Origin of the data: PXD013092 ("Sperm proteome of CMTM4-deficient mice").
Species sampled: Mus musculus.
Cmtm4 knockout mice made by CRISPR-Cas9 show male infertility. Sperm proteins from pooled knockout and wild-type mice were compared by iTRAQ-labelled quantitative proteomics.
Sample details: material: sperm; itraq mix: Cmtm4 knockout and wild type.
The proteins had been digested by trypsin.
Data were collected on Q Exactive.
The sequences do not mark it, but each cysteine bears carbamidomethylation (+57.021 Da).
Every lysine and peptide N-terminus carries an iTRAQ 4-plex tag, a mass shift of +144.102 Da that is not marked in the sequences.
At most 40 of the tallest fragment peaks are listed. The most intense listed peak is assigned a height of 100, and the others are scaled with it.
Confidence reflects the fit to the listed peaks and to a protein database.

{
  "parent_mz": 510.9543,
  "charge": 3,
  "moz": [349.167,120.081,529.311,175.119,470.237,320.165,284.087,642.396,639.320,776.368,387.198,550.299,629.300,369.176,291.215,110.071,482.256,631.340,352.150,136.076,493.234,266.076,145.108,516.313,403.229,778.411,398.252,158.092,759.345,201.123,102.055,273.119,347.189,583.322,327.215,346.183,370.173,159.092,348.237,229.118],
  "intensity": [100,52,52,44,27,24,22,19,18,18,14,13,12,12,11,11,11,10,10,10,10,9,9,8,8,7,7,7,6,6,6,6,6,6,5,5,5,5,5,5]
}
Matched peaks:
| m/z | ion |
|---|---|
| 120.081 | immonium F |
| 145.108 | whole tag |
| 158.092 | y1-NH3 |
| 175.119 | y1 |
| 273.119 | y2-NH3 |
| 370.173 | y3-NH3 |
| 387.198 | y3 |
| 529.311 | b4 |
| 629.300 | y5 |
| 642.396 | b5 |
| 759.345 | y6-NH3 |
| 776.368 | y6 |
Best hit: VLGDLIFNQPDR (prob. 90%)
Elemental formula: C66[13C]3H111N18[15N]O20
Intensity explained: 39%
Cleavages seen: 6 of 11
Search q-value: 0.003
Source protein: Dephospho-CoA kinase domain-containing protein (Dcakd, Q8BHC4)
Position in protein: 68-79
Organism: Mus musculus
Order not shown by the fragments: V1-D4, N8-Q9, P10-D11